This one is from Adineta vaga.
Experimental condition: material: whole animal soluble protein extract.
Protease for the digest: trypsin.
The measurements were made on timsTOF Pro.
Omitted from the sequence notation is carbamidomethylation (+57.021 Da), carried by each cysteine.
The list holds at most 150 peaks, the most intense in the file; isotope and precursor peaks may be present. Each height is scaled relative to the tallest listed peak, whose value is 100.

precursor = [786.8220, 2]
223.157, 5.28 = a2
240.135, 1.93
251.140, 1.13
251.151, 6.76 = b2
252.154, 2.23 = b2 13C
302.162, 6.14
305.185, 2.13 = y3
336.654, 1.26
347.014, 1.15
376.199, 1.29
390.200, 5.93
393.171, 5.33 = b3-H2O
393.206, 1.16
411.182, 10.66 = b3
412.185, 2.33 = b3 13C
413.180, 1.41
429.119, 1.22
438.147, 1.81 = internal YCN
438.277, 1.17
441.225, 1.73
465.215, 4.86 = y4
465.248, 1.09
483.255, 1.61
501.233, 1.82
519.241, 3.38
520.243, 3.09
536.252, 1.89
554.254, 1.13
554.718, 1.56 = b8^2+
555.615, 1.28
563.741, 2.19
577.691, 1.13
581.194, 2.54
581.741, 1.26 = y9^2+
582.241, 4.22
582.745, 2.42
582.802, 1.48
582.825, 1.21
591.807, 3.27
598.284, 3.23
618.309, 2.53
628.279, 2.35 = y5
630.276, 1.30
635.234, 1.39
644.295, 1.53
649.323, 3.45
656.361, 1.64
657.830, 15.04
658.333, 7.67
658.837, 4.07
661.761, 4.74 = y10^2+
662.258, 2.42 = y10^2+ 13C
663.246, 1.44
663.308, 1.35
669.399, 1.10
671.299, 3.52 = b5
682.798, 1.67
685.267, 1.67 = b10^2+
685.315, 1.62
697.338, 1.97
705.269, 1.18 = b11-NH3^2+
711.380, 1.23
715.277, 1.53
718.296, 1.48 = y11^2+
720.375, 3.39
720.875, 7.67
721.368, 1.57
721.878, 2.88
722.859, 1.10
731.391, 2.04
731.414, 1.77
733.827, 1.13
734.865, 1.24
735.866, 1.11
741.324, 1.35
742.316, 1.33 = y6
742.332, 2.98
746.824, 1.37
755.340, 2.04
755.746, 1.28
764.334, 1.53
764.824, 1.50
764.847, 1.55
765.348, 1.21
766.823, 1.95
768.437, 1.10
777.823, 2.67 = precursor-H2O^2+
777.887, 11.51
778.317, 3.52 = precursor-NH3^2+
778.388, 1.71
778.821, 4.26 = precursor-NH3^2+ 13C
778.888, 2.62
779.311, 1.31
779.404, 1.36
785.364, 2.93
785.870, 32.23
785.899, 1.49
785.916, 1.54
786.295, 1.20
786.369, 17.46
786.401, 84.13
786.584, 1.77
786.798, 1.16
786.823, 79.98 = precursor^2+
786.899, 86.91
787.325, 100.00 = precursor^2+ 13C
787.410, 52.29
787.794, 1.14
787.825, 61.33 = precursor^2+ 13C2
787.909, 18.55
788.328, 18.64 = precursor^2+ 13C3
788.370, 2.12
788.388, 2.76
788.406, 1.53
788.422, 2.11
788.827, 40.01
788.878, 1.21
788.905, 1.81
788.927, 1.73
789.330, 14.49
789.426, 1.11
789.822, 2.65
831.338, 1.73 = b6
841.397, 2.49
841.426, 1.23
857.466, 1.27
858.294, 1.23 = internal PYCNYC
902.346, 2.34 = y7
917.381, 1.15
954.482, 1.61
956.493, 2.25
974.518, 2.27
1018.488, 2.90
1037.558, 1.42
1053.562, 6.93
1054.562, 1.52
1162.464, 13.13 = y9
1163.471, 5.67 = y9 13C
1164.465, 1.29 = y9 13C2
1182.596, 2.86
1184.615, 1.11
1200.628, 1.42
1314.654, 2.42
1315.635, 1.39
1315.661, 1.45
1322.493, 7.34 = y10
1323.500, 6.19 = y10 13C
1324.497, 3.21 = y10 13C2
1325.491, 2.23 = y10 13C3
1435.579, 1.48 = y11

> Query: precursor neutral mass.
Applying (m/z − 1.00728) × 2 yields 1571.629 Da.

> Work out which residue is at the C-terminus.
K = lysine.

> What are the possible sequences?
HLCPYCNYCTGK
Reliability: confident, 99%
Runners-up: none found